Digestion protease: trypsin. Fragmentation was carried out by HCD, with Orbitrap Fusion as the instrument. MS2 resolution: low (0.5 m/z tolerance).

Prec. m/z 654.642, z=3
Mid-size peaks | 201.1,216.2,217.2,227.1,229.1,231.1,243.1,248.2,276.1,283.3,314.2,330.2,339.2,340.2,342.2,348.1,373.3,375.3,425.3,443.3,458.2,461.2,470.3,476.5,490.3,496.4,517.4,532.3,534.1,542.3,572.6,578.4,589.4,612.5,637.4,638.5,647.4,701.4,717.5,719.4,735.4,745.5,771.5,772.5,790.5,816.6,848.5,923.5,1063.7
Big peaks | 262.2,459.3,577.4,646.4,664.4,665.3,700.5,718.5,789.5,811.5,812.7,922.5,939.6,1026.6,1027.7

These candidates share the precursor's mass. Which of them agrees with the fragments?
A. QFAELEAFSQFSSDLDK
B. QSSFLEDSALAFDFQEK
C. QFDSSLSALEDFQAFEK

Candidate A. The b and y ions that match come to 14 for A, 4 for B and 1 for C.

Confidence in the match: 99%
Peaks accounted for: a2 at 248.2, y2 at 262.2, y3 at 375.3, y8++ at 470.3, y4 at 490.3, y5 at 577.4, b5 at 589.4, y6-H2O at 646.4, y6 at 664.4, b6-H2O at 700.5, b6 at 718.5, b6 isotope at 719.4, b7-H2O at 771.5, b7 at 789.5, b7 isotope at 790.5, y7 at 811.5, y7 isotope at 812.7, y8 at 939.6, y9 at 1026.6, y9 isotope at 1027.7